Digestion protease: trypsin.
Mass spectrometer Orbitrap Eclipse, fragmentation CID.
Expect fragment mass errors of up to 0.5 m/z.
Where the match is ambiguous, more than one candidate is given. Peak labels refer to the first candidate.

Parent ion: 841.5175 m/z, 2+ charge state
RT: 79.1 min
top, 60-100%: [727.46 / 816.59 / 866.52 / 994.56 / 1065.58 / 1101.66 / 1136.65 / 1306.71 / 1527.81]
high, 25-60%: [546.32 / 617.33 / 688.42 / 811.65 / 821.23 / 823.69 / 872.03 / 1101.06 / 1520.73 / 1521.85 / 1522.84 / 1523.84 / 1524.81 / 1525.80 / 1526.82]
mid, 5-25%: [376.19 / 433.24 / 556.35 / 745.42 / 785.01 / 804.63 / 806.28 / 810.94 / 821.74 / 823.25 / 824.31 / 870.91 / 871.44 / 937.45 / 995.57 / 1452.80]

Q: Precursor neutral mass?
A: First m/z − 1.00728, then × 2: 1681.020 Da.

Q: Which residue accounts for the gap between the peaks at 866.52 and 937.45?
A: The observed gap, 70.93, agrees with the residue mass of alanine (A), 71.04.

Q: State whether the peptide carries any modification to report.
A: Yes; a TMTpro tag on the N-terminus.

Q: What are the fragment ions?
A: 866.52 is y8+, 937.45 is y9+, 994.56 is y10+, 1065.58 is y11+, 1136.65 is y12+, 1306.71 is y14+, 376.19 is b1+, 433.24 is b2+, 546.32 is b3+, 617.33 is b4+, 688.42 is b5+, 745.42 is b6+, 816.59 is b7+, 727.46 is b6-H2O+ or b13++, 995.57 is y10+ iso1

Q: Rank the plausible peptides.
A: {"[TMTpro]-AGLAAGAPVTLARPL": 0.99}

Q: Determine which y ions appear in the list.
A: y8, y9, y10, y11, y12 and y14.

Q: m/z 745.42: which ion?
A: What appears at m/z 745.42 is b6+, namely the first 6 residues (AGLAAG), charge 1+.